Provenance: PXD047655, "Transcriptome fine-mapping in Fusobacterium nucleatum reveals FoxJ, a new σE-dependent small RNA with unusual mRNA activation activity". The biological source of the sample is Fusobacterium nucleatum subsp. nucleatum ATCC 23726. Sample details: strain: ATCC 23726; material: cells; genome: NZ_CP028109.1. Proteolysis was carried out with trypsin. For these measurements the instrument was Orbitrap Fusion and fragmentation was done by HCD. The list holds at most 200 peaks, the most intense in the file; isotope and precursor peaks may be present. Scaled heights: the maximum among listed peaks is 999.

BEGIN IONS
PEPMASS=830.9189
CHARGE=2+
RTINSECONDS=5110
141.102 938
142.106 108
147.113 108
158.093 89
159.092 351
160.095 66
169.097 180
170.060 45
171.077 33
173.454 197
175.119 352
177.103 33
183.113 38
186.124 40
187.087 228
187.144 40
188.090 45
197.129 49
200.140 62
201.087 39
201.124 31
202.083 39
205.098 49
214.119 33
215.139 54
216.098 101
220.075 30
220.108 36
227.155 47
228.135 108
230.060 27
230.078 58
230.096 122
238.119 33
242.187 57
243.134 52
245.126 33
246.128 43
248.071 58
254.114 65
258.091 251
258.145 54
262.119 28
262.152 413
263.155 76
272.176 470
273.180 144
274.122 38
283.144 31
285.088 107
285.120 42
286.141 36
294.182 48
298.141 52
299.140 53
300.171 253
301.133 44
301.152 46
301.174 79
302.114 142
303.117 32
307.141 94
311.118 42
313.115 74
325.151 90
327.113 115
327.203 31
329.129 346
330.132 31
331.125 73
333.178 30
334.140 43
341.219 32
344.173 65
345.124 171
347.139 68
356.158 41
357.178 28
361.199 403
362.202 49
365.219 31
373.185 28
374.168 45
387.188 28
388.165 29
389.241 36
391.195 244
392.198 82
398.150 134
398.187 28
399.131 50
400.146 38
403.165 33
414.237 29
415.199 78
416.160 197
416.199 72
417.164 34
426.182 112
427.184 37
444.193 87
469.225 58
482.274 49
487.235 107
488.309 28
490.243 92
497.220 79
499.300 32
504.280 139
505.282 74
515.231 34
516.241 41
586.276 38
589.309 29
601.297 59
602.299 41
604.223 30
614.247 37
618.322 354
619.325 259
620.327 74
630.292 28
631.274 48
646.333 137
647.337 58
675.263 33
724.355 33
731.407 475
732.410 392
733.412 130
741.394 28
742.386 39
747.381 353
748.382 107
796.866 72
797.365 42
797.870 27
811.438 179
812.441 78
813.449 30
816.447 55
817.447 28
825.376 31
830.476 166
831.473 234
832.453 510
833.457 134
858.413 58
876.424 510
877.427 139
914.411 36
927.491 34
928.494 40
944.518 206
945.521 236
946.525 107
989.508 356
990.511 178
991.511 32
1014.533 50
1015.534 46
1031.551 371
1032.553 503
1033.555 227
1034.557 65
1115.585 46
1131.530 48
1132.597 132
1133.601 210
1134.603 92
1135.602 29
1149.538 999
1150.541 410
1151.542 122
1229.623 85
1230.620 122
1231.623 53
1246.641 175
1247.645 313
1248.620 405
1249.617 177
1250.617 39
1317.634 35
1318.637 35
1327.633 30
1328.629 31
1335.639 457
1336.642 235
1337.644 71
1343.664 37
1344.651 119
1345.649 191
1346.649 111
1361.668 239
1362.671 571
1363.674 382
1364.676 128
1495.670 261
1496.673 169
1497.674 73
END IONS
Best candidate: LWDNTSNVINIESR
Confidence: secure
Mods: none; Molecular formula: C71H113N21O25; Intensity explained: 31%; Bonds covered: 11 of 13; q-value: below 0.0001; Species: Fusobacterium nucleatum; Observed mass: 1659.823 Da; Residues the ladder does not order: L1-W2, N7-V8
Peak labels:
ion	m/z
y6	731.41
a2	272.18
y2	262.15
y6 M+1	732.41
y9	1031.55
y5	618.32
y1	175.12
imm W	159.09
y5 M+1	619.33
b2	300.17
y3	391.20
y12	1361.67
y8 M+1	945.52
y8	944.52
WDN internal	416.16
y12-NH3 M+1	1345.65
y11	1246.64
a2 M+1	273.18
y4	504.28
y10	1132.60
y6 M+2	733.41
y11-NH3 M+1	1230.62
y12-NH3	1344.65
y12-NH3 M+2	1346.65
y8 M+2	946.53
y1-NH3	158.09
y11-NH3	1229.62
y3 M+1	392.20
b2 M+1	301.17
b3	415.20
y2 M+1	263.16
DNT-H2O internal	313.12
y5 M+2	620.33
y4 M+1	505.28
DNT internal	331.13
imm W M+1	160.10
y5-NH3	601.30
y11-NH3 M+2	1231.62
y9-NH3	1014.53
y9-NH3 M+1	1015.53
SNV internal	301.15
y3-NH3	374.17
a5	602.30
y12-H2O	1343.66
y8-NH3	927.49
WDN internal M+1	417.16
y2-NH3	245.13
INI internal	341.22
NVI internal	327.20
SNVI internal	414.24
y3-H2O	373.19
b5	630.29
NIE internal	357.18